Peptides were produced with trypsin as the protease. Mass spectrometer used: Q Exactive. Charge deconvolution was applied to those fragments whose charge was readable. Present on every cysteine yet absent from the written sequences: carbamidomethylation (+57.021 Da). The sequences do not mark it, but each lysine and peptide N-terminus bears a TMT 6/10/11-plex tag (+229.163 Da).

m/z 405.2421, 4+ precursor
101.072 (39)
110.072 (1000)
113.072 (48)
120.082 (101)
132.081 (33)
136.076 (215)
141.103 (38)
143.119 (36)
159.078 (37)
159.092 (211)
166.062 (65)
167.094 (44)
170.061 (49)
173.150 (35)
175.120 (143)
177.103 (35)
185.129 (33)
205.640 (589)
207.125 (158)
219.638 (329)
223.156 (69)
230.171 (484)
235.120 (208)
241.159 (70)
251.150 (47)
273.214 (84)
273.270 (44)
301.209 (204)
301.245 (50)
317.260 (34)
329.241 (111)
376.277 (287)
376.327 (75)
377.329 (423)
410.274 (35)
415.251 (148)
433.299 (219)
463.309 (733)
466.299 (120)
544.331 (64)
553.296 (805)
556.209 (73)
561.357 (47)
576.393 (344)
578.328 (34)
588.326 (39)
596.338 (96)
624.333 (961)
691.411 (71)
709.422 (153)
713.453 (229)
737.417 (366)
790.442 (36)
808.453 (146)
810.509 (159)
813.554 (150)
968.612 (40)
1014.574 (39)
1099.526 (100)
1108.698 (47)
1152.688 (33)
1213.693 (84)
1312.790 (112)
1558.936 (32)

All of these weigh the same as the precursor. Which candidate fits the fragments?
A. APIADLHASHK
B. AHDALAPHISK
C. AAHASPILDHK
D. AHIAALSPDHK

Answer: B (AHDALAPHISK). The matched b and y ions number 3 for A, 12 for B, 2 for C and 3 for D.

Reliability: confident, 99%
Assigned peaks: [(110.072, "imm. H"), (624.333, "b4"), (553.296, "b3"), (463.309, "y2"), (230.171, "cleaved tag"), (737.417, "b5"), (576.393, "y3"), (219.638, "b2^2"), (376.277, "y1"), (713.453, "y4"), (235.120, "internal PH"), (301.209, "b1"), (810.509, "y5"), (207.125, "internal PH-28"), (709.422, "a5"), (808.453, "b6"), (596.338, "a4"), (273.214, "a1"), (223.156, "internal HI-28"), (251.150, "internal HI"), (790.442, "b6-18"), (410.274, "a2"), (578.328, "b9^2"), (185.129, "internal AL")]